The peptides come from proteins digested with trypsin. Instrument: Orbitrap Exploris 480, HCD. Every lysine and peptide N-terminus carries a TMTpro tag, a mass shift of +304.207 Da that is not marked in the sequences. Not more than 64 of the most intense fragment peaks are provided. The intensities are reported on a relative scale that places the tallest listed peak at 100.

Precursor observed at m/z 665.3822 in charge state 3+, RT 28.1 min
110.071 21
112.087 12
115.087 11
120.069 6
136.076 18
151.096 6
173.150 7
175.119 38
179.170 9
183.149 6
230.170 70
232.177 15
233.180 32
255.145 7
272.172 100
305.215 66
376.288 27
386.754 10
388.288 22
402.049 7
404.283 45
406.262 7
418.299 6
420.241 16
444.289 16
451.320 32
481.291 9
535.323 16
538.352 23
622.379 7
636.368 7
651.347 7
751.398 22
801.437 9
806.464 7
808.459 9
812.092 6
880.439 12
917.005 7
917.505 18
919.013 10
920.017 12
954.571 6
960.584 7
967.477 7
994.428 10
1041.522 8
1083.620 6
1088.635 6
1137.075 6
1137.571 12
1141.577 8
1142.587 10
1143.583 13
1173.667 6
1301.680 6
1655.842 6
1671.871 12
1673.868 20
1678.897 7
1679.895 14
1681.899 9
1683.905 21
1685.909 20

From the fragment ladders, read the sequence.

Charge 3+ and m/z 665.3822 put the neutral mass of the precursor at 1993.125 Da.

b ladder (N-terminus first), start = proton (1.007):
b1 404.283: +403.276 = V with the terminal +304.21
b2 535.323: +131.040 = M
b3 636.368: +101.045 = T
b4 751.398: +115.030 = D
b5 880.439: +129.041 = E
b6 967.477: +87.038 = S
Gap from the last b ion to MH+ - H2O: 1008.64 = a gap, left open

Together the steps give VMTDES(1008.64 Da), with each open stretch written as its mass.

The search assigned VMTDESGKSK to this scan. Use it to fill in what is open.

GK(tmtpro)SK(tmtpro) accounts for the 1008.64 gap (calc. 1008.658).
Peptide mass: 1993.134 Da (calculated).

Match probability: 99%
Fragment annotation:
m/z 305.215: cleaved tag
m/z 376.288: a1
m/z 404.283: b1
m/z 451.320: y1
m/z 535.323: b2
m/z 538.352: y2
m/z 622.379: y6(2+)
m/z 636.368: b3
m/z 751.398: b4
m/z 880.439: b5
m/z 967.477: b6